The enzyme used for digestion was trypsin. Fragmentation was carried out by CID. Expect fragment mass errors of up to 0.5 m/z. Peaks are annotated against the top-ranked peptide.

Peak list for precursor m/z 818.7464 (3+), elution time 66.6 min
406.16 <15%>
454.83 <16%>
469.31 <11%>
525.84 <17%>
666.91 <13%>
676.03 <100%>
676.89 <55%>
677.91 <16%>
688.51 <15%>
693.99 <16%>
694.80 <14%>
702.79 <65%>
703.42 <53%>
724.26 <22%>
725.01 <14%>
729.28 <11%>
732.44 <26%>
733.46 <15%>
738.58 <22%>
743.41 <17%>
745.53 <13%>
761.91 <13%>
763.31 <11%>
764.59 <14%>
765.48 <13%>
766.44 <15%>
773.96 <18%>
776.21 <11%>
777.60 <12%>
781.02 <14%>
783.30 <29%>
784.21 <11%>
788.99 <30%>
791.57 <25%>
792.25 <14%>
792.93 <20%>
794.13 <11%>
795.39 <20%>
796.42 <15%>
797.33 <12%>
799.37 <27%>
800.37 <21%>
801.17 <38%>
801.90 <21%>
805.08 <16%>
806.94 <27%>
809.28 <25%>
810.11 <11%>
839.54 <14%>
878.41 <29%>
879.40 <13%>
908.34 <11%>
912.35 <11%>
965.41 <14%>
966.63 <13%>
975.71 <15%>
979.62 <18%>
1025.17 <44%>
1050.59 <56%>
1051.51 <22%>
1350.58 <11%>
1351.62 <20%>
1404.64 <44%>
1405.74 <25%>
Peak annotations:
406.16 → y4
878.41 → y8
965.41 → y9 +S
1404.64 → y13
702.79 → y13++
738.58 → y14++ +A
773.96 → y15++ +A
724.26 → b7
795.39 → b8 +A
908.34 → b9 +I
454.83 → b9++
1050.59 → b11 +AA
525.84 → b11++
688.51 → b14++ +PID
745.53 → b15++ +N
788.99 → b16++ +S
975.71 → b19++ +PYI
1025.17 → b20++ +V
763.31 → y7-H2O
879.40 → y8 13C
1051.51 → b11 13C
1405.74 → y13 13C
Call: GHN[Deamidated]DVVTAIAAPIDNSPYIVSGSR
ID confidence: 0.75
Measured neutral mass: 2453.217 Da